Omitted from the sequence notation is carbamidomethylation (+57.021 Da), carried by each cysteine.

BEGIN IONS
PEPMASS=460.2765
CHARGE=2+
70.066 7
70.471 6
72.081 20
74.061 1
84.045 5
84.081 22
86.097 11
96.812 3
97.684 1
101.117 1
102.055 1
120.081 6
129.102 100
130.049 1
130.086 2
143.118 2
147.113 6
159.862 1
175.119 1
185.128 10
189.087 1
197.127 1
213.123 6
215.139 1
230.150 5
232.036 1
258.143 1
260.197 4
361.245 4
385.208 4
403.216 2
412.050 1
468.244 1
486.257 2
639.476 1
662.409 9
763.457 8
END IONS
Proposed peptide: KETLSTIK 60%
Fragment ions:
74.061  immonium T
84.045  immonium E-18
84.081  immonium K-17
86.097  immonium L/I
102.055  immonium E
129.102  y1-18
130.086  y1-17
147.113  y1
230.150  a2
258.143  b2
260.197  y2
361.245  y3
662.409  y6

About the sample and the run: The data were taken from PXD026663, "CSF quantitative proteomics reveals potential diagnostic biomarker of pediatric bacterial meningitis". Taxonomy: Homo sapiens. CSF 50 ul, RapigestSF denaturation, DTT reduction, IAM alkylation, overnight trypsin digestion, desalting; nanoLC (EASY-nLC 1000) Q Exactive Plus, 120 min gradient, DDA HCD. Experimental condition: material: cerebrospinal fluid. The protease here was trypsin. Processing: isotope clusters collapsed and converted to charge 1; other peaks left as measured.